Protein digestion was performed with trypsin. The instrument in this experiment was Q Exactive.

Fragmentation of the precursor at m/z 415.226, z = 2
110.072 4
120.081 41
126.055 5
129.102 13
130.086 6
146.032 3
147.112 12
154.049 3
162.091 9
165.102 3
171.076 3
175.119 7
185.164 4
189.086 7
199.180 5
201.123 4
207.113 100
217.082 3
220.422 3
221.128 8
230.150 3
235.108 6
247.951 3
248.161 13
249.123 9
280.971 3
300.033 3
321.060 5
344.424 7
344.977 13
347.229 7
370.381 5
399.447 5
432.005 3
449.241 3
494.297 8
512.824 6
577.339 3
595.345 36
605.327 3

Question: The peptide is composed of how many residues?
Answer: Number of residues: 7.

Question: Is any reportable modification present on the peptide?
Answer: No modification to report.

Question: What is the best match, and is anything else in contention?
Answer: SFTFVTK (99%)

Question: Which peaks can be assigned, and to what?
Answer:
- 207.11: a2+
- 120.08: imm(F)
- 595.35: y5+
- 248.16: y2+
- 129.10: y1-H2O+
- 147.11: y1+
- 249.12: internal-FT
- 221.13: internal-FT-CO
- 494.30: y4+
- 347.23: y3+
- 235.11: b2+
- 130.09: y1-NH3+
- 201.12: internal-VT
- 449.24: internal-TFVT
- 230.15: y2-H2O+
- 577.34: y5-H2O+

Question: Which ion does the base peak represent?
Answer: The peak at m/z 207.113 comes from a2+, that is, the first 2 residues (SF), charge 1+, minus CO.

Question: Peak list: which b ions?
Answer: b2.